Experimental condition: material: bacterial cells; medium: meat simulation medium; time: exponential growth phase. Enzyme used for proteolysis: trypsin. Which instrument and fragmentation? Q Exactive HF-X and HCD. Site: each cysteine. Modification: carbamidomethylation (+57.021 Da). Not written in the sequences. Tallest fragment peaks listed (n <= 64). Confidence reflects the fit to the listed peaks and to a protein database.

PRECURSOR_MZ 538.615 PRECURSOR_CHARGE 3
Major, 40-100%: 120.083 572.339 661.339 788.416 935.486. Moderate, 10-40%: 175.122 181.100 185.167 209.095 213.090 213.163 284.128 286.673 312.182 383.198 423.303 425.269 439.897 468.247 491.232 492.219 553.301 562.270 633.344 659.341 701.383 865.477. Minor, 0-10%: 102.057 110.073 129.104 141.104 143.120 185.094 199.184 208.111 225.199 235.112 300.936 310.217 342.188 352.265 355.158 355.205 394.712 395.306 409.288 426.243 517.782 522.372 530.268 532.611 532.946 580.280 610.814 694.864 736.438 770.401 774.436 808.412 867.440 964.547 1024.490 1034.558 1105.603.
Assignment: QPAPDAVFSEFLHR
ID confidence: very high
Modified residues: none
Molecular formula: C74H108N20O21
Share of listed intensity explained: 77%
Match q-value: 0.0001
From protein: DNA translocase stage III sporulation protein (CKN69_08355, A0A7Z8CYU1)
Organism: Carnobacterium divergens
Order not fixed by the main ion series: Q1-P2
Ions assigned:
175.12,y1+
312.18,y2+
425.27,y3+
572.34,y4+
286.67,y4++
701.38,y5+
788.42,y6+
394.71,y6++
935.49,y7+
468.25,y7++
1034.56,y8+
517.78,y8++
1105.60,y9+
553.30,y9++
610.81,y10++
659.34,y11++
439.90,y11+++
694.86,y12++
580.28,b6+
342.19,y5-H2O++
770.40,y6-H2O+
208.11,b2-H2O+
209.10,b2-NH3+
491.23,b5-H2O+
492.22,b5-NH3+
562.27,b6-H2O+
661.34,b7-H2O+
808.41,b8-H2O+
1024.49,b10-H2O+
532.61,prec-H2O+++
185.09,int(PD-CO)
213.09,int(PD)
235.11,int(FS)
284.13,int(APD)
383.20,int(PDAV)
530.27,int(PDAVF)
102.06,immonium E
110.07,immonium H
120.08,immonium F
532.95,prec-H2O+++ M+1